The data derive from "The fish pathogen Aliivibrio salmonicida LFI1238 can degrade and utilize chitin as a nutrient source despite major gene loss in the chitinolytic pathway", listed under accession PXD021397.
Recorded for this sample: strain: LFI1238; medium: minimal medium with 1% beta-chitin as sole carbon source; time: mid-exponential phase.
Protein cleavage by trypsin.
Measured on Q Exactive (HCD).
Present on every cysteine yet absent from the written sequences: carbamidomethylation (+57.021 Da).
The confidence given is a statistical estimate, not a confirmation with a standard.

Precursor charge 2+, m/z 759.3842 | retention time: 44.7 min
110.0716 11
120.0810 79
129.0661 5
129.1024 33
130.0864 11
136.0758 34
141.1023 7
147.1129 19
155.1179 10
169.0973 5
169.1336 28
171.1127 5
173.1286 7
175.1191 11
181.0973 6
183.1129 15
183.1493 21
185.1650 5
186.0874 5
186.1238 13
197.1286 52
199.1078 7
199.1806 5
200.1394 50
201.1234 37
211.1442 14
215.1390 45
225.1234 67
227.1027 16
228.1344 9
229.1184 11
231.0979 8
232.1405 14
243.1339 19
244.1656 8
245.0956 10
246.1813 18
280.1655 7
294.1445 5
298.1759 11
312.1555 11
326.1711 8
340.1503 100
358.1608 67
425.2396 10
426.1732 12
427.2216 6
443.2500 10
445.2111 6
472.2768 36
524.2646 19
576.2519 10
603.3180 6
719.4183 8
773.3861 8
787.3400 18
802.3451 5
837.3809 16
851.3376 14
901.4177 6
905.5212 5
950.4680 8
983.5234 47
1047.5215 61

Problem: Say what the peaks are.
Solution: 147.1129 = y1 +K | 246.1813 = y2 +V | 472.2768 = y4 +PE | 603.3180 = y5 +M | 837.3809 = y7 +SM[Oxidation] | 950.4680 = y8 +L | 1047.5215 = y9 +P | 524.2646 = y9^2 | 243.1339 = b2 +EL | 358.1608 = b3 +D | 129.1024 = y1-18 | 130.0864 = y1-17 | 773.3861 = y7-64 | 983.5234 = y9-64 | 225.1234 = b2-18 | 340.1503 = b3-18 | 215.1390 = a2 | 280.1655 = PLS-18 internal | 298.1759 = PLS internal | 326.1711 = DIP internal | 445.2111 = PLSM[Oxidation] internal | 576.2519 = PLSM[Oxidation]M internal

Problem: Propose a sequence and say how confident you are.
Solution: {"ELDIPLSM[Oxidation]MPEVK": "good"}

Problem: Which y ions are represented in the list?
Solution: y1, y2, y4, y5, y7, y8 and y9.

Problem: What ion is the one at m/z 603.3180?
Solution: The peak at m/z 603.3180 belongs to y5, i.e. the last 5 residues (MPEVK), charge 1+.

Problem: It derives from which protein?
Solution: Glycerol kinase (glpK, B6ER09), residues 207 to 219.